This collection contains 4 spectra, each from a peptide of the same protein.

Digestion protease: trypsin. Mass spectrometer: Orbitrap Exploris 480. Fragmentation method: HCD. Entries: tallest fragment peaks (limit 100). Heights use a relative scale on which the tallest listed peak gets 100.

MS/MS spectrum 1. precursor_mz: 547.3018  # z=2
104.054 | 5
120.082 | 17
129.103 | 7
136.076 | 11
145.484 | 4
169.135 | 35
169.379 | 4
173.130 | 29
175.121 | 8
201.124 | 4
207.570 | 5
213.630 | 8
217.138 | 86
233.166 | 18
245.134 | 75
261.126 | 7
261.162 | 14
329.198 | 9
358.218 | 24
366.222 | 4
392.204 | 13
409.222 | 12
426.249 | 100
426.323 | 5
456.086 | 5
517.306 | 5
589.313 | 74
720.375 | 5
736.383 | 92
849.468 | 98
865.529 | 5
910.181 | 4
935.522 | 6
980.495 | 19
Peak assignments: 175.12 is y1 +R, 329.20 is y3 +PG, 426.25 is y4 +P, 213.63 is y4^2+, 589.31 is y5 +Y, 736.38 is y6 +F, 849.47 is y7 +L, 245.13 is b2 +IM, 358.22 is b3 +L, 409.22 is y4-17, 217.14 is a2, 233.17 is internal-LF-28, 261.13 is internal-YP, 261.16 is internal-LF, 392.20 is internal-MLF, 104.05 is immonium M, 120.08 is immonium F, 136.08 is immonium Y
Peptide call: IMLFYPPGR
Conf.: 0.99

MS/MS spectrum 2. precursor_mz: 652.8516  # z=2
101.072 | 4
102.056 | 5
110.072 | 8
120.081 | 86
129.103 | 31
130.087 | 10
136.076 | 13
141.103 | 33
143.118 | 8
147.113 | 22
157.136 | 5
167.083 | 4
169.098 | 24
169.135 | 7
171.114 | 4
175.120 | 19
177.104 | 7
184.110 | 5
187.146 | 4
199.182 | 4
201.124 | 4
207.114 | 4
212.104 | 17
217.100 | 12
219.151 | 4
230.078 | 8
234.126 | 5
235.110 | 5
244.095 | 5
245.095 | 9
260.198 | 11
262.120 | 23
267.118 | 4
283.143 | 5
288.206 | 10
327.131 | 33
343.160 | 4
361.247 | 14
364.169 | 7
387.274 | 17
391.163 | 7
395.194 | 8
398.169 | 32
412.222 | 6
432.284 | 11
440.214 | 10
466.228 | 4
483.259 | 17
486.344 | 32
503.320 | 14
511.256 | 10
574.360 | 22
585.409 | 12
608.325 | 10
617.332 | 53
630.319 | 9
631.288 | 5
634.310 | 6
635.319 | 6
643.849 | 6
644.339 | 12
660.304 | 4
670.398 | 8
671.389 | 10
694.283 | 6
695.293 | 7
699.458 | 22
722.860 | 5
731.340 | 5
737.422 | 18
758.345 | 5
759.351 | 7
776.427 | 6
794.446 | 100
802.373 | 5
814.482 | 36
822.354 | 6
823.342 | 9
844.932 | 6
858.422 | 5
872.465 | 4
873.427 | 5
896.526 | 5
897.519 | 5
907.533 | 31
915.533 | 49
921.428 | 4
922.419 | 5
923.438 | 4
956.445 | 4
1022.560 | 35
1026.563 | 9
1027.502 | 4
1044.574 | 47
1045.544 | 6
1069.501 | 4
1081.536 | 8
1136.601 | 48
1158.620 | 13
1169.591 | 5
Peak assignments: 147.11 is y1 +K, 260.20 is y2 +L, 361.25 is y3 +T, 432.28 is y4 +A, 503.32 is y5 +A, 574.36 is y6 +A, 737.42 is y7 +Y, 794.45 is y8 +G, 907.53 is y9 +L, 1022.56 is y10 +D, 1136.60 is y11 +N, 617.33 is y12^2+ +P, 169.10 is b2 +AP, 283.14 is b3 +N, 398.17 is b4 +D, 511.26 is b5 +L, 731.34 is b7 +GY, 802.37 is b8 +A, 129.10 is y1-18, 130.09 is y1-17, 776.43 is y8-18, 608.33 is y12-18^2+, 1027.50 is b11-18, 141.10 is a2, 483.26 is a5, 643.85 is prec-18^2+, 644.34 is prec-17^2+, 143.12 is internal-LG-28, 171.11 is internal-LG, 184.11 is internal-PN-28, 207.11 is internal-YA-28, 212.10 is internal-PN, 230.08 is internal-ND, 235.11 is internal-YA, 327.13 is internal-PND, 440.21 is internal-PNDL, 660.30 is internal-PNDLGY, 136.08 is immonium Y
Peptide call: APNDLGYAAATLK
Conf.: 0.99

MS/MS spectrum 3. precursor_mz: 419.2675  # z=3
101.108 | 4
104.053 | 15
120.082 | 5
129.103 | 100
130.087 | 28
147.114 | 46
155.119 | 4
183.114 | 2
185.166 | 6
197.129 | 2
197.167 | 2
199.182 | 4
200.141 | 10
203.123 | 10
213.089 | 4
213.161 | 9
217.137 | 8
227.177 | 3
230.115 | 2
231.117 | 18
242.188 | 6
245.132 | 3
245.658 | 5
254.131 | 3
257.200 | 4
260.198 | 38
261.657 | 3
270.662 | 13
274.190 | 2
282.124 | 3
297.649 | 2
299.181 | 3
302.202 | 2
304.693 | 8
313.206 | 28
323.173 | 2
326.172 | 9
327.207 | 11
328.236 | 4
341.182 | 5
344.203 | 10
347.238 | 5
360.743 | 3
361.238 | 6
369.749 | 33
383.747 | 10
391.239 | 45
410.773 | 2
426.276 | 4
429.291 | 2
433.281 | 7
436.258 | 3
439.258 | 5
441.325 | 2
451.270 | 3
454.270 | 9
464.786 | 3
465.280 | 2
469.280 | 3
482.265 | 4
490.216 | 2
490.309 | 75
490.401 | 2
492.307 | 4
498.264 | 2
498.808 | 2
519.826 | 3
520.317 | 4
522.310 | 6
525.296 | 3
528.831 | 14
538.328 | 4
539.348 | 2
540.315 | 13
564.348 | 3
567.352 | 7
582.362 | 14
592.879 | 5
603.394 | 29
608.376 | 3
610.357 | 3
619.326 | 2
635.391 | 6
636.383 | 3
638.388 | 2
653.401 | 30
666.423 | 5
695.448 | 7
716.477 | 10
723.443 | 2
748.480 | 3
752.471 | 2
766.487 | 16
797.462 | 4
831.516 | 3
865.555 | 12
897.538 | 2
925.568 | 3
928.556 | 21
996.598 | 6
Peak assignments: 147.11 is y1 +K, 260.20 is y2 +L, 391.24 is y3 +M, 490.31 is y4 +V, 245.66 is y4^2+, 603.39 is y5 +L, 302.20 is y5^2+, 716.48 is y6 +L, 928.56 is y8 +PD, 464.79 is y8^2+, 528.83 is y9^2+ +K, 592.88 is y10^2+ +K, 200.14 is b2 +AK, 328.24 is b3 +K, 540.32 is b5 +PD, 270.66 is b5^2+, 653.40 is b6 +L, 327.21 is b6^2+, 766.49 is b7 +L, 383.75 is b7^2+, 865.56 is b8 +V, 433.28 is b8^2+, 996.60 is b9 +M, 129.10 is y1-18, 130.09 is y1-17, 242.19 is y2-18, 519.83 is y9-18^2+, 520.32 is y9-17^2+, 183.11 is b2-17, 522.31 is b5-18, 261.66 is b5-18^2+, 635.39 is b6-18, 748.48 is b7-18, 185.17 is internal-LV-28, 199.18 is internal-LL-28, 203.12 is internal-VM-28, 213.09 is internal-PD, 213.16 is internal-LV, 217.14 is internal-ML-28, 227.18 is internal-LL, 231.12 is internal-VM, 245.13 is internal-ML, 257.20 is internal-KK, 326.17 is internal-PDL, 341.18 is internal-KPD, 344.20 is internal-LVM, 439.26 is internal-PDLL, 454.27 is internal-KPDL, 469.28 is internal-KKPD, 538.33 is internal-PDLLV, 101.11 is immonium K, 104.05 is immonium M
Peptide call: AKKPDLLVMLK
Conf.: 0.99

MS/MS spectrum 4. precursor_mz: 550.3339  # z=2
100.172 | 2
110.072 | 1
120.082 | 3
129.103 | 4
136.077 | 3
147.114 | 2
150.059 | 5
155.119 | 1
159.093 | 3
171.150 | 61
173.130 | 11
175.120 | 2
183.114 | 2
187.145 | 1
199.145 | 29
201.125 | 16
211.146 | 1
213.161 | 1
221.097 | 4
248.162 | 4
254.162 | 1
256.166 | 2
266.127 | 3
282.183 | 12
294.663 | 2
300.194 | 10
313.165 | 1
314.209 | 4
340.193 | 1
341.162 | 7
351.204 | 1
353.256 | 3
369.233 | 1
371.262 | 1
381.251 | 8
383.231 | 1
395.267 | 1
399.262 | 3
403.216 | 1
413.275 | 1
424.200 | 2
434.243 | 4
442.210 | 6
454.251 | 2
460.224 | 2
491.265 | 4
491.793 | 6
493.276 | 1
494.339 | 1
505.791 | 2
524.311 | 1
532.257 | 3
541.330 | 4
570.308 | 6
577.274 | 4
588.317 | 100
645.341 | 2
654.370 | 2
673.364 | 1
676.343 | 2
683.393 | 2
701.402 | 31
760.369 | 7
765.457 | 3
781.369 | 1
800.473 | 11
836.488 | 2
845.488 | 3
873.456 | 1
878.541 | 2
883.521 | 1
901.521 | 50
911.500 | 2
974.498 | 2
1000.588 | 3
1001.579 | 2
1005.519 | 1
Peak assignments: 147.11 is y1 +K, 248.16 is y2 +T, 434.24 is y3 +W, 491.27 is y4 +G, 588.32 is y5 +P, 294.66 is y5^2+, 701.40 is y6 +I, 351.20 is y6^2+, 800.47 is y7 +V, 901.52 is y8 +T, 1000.59 is y9 +V, 199.15 is b2 +VV, 300.19 is b3 +T, 399.26 is b4 +V, 129.10 is y1-18, 570.31 is y5-18, 683.39 is y6-18, 491.79 is y9-18^2+, 282.18 is b3-18, 381.25 is b4-18, 494.34 is b5-18, 171.15 is a2, 541.33 is prec-18^2+, 173.13 is internal-VT-28, 183.11 is internal-VT-18, 201.13 is internal-VT, 211.15 is internal-IP, 213.16 is internal-VI, 314.21 is internal-TVI, 341.16 is internal-PGW, 413.28 is internal-VTVI, 442.21 is internal-PGWT, 454.25 is internal-IPGW, 159.09 is immonium W
Peptide call: VVTVIPGWTK
Conf.: 0.99

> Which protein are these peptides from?
Short-chain dehydrogenase (C3Y92_01135, A0A4P6HGP2, Solidesulfovibrio carbinolicus).

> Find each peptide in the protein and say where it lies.
IMLFYPPGR (4-12), APNDLGYAAATLK (35-47), AKKPDLLVMLK (101-111), VVTVIPGWTK (667-676).

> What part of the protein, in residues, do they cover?
Of 737 residues, they cover 43 (6%).